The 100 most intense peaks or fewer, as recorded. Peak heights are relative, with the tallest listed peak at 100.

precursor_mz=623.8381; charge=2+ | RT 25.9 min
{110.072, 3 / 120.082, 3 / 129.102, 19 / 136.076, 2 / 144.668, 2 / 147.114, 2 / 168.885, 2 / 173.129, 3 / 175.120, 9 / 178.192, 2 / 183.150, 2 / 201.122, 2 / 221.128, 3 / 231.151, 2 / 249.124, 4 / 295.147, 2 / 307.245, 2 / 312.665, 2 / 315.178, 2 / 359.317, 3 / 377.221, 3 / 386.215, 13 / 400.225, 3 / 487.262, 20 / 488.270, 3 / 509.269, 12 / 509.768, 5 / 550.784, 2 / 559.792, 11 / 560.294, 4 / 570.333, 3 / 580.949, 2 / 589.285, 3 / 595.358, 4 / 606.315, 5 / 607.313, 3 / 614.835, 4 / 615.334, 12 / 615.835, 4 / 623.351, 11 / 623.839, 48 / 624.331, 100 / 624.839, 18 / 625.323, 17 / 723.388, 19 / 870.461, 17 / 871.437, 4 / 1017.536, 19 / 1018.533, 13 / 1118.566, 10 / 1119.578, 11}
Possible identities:
#1 KTFFVHTPNR: confident
Modified residues: none; Elemental formula: C58H87N17O14; Calculated mass: 1245.6618 Da; Protein match: 3-phosphoinositide-dependent protein kinase 1 (PDPK1, O15530); Protein positions: 512-521; Organism: Homo sapiens; Neutral mass: 1245.662 Da; Residues the ladder does not order: P8-N9
Peak annotations: [(175.12, "y1 +R"), (386.22, "y3 +PN"), (487.26, "y4 +T"), (312.67, "y5++ +H"), (723.39, "y6 +V"), (870.46, "y7 +F"), (1017.54, "y8 +F"), (509.27, "y8++"), (1118.57, "y9 +T"), (559.79, "y9++"), (377.22, "b3 +KTF"), (606.32, "y5-H2O"), (550.78, "y9-H2O++"), (614.84, "precursor-H2O++"), (615.33, "precursor-NH3++"), (623.84, "precursor++"), (221.13, "internal TF-CO"), (249.12, "internal TF"), (295.15, "internal FF"), (110.07, "immonium H"), (120.08, "immonium F"), (488.27, "y4 isotope"), (509.77, "y8++ isotope"), (560.29, "y9++ isotope"), (607.31, "y5-H2O isotope"), (615.84, "precursor-NH3++ isotope"), (1018.53, "y8 isotope"), (1119.58, "y9 isotope")]

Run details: Sample origin: Homo sapiens. Fragmented by HCD.